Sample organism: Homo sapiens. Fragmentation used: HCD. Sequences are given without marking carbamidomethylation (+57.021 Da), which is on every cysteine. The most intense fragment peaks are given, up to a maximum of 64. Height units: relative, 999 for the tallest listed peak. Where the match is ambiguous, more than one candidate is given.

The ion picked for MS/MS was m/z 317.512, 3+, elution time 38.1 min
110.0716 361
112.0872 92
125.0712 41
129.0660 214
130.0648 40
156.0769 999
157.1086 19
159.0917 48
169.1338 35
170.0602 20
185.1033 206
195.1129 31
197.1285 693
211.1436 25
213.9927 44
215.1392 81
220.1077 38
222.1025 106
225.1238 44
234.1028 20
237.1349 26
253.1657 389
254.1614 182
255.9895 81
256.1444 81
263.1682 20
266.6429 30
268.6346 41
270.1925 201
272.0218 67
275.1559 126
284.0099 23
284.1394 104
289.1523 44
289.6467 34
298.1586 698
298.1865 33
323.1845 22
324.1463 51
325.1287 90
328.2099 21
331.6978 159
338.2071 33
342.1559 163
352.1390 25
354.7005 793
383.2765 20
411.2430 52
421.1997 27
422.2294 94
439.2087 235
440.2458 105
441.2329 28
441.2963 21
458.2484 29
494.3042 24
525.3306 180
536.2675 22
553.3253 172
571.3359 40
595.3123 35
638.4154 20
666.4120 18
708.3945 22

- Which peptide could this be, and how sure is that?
  EILRPWH
Confidence in the match: 0.85
Close rivals: ELIRPWH 0.15
These differ only by I and L, which have the same mass.

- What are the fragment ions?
  156.0769 y1, 354.7005 y5 2+, 298.1586 y4 2+, 110.0716 imm H, 439.2087 y3, 270.1925 int(LR), 254.1614 int(RP), 553.3253 int(LRPW), 342.1559 y2, 284.1394 int(PW), 112.0872 imm R-NH3, 256.1444 int(PW-CO), 215.1392 a2, 411.2430 y6 2+, 324.1463 y2-H2O, 159.0917 imm W, 225.1238 b2-H2O, 220.1077 y3 2+, 595.3123 y4, 289.6467 y4-NH3 2+, 338.2071 b3-H2O, 421.1997 y3-H2O, 494.3042 b4-H2O, 708.3945 y5, 383.2765 int(ILR)

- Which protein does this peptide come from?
  Metastasis-associated protein MTA1 (MTA1, Q13330), residues 488 to 494 (not unique: other genes encoding it, 1).

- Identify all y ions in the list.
  y1, y2, y3, y4, y5 and y6.

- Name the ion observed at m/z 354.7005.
  m/z 354.7005 is assigned as y5 2+, that is, the last 5 residues (LRPWH), charge 2+.